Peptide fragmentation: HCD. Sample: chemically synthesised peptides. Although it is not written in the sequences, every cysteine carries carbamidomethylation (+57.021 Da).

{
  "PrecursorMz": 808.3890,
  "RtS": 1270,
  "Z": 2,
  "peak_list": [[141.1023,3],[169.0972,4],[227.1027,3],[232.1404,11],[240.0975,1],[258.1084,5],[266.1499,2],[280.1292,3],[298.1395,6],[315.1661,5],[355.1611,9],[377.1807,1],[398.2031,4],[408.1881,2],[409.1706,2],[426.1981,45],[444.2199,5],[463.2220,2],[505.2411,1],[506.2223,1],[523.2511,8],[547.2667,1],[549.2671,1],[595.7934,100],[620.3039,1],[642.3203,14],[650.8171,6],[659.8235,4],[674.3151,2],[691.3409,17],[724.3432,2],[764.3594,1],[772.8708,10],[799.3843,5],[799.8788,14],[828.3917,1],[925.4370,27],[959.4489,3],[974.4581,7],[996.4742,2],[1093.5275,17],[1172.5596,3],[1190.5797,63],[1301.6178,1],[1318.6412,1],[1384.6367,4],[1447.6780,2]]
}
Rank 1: APEQPPAPGEPTPDGR (secure)
PTMs: none
Chemical formula: C69H106N20O25
Calculated mass: 1614.7638 Da
Share of listed intensity explained: 98%
Observed mass: 1614.763 Da
Assigned peaks:
  232.1404 y2
  444.2199 y4
  642.3203 y6
  828.3917 y8
  925.4370 y9
  463.2220 y9²⁺
  996.4742 y10
  1093.5275 y11
  547.2667 y11²⁺
  1190.5797 y12
  595.7934 y12²⁺
  1318.6412 y13
  659.8235 y13²⁺
  1447.6780 y14
  724.3432 y14²⁺
  772.8708 y15²⁺
  169.0972 b2
  298.1395 b3
  426.1981 b4
  523.2511 b5
  620.3039 b6
  691.3409 b7
  974.4581 b10
  1172.5596 b12
  1384.6367 b14
  1301.6178 y13-NH3
  650.8171 y13-H2O²⁺
  764.3594 y15-NH3²⁺
  280.1292 b3-H2O
  408.1881 b4-H2O
  409.1706 b4-NH3
  505.2411 b5-H2O
  506.2223 b5-NH3
  674.3151 b7-NH3
  141.1023 a2
  398.2031 a4
  799.3843 p-H2O²⁺
  799.8788 p-NH3²⁺
  227.1027 int. PE
  240.0975 int. EQ-H2O
  258.1084 int. EQ
  266.1499 int. PPA
  355.1611 int. PEQ
  549.2671 int. PEQPP